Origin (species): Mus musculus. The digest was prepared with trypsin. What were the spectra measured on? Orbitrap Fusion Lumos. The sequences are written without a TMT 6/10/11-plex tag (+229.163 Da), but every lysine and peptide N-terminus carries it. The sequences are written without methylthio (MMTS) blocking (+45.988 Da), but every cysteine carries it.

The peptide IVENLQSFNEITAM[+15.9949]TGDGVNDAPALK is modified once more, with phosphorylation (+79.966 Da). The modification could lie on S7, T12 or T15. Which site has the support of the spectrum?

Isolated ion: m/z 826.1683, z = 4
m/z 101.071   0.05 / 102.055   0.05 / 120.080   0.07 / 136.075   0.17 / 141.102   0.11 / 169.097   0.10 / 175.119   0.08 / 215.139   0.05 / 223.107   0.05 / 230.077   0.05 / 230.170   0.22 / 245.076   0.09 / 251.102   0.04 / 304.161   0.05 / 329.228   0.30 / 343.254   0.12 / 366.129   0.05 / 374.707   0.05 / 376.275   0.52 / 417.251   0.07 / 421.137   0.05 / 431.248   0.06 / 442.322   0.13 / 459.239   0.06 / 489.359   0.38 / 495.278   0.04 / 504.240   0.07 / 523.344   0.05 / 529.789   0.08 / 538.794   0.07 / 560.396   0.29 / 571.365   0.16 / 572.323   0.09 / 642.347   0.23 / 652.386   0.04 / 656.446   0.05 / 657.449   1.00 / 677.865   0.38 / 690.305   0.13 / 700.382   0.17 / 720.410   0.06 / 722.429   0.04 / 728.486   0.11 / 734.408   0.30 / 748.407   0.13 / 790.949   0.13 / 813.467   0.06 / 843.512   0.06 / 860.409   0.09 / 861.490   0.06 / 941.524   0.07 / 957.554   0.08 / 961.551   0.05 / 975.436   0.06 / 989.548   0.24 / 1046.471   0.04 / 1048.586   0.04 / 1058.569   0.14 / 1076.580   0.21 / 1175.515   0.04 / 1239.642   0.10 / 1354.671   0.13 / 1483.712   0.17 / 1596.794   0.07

The location is S7: IVENLQS[+79.9663]FNEITAM[+15.9949]TGDGVNDAPALK. Localization to S7 is in line with b10 at 1483.712 and b11 at 1596.794; localization to T12 is not. Evidence: b10 at 1483.712 and b11 at 1596.794. Fits S7. Does not fit T15.

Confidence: fairly confident, 95%
Explained peaks:
101.071 → immonium Q
102.055 → immonium E
120.080 → immonium F
141.102 → internal AP-CO
169.097 → internal AP
215.139 → internal IT
230.077 → internal ND
230.170 → tag ion
329.228 → y4++
343.254 → b1
376.275 → y1
421.137 → internal M[+15.9949]TGD
442.322 → b2
489.359 → y2
560.396 → y3
571.365 → b3
657.449 → y4
728.486 → y5
843.512 → y6
957.554 → y7
1483.712 → b10
1596.794 → b11